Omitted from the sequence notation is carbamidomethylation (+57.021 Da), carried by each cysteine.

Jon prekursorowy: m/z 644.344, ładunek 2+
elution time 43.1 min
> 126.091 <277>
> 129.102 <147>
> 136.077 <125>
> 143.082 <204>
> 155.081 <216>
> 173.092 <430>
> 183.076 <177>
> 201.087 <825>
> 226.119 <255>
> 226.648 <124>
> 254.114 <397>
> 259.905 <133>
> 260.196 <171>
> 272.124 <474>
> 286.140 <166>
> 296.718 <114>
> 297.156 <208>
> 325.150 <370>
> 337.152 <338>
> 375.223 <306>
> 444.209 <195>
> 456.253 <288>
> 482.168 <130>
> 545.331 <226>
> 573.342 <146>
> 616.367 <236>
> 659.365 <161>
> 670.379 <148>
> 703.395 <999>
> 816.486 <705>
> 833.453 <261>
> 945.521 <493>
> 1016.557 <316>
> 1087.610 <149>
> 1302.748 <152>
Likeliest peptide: EAAAELSAK[Acetyl]DLK (99%)
Molecular formula: C55H94N14O21; Matched intensity: 72%; Backbone bonds with an ion: 9 of 11; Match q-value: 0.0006; Protein's organism: Homo sapiens; Termini: one end was not made by the enzyme; Stretches of unproven order: E1-A2, L11-K12
Peak annotations: 260.196 y2; 375.223 y3; 545.331 y4; 616.367 y5; 703.395 y6; 816.486 y7; 945.521 y8; 1016.557 y9; 1087.610 y10; 201.087 b2; 272.124 b3; 129.102 y1-H2O; 183.076 b2-H2O; 254.114 b3-H2O; 325.150 b4-H2O; 173.092 a2; 143.082 int. AA; 286.140 int. K[Acetyl]D; 444.209 int. SAK[Acetyl]D; 126.091 immonium K(ac)-NH3

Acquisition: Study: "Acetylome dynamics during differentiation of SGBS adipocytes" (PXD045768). The analysed material came from Homo sapiens. The sample: strain: SGBS; material: differentiating adipocytes (cells); treatment: adipogenic differentiation; extract: acetyl-lysine immunoaffinity enriched peptides. Cleavage enzyme: trypsin. Data were collected on Q Exactive HF.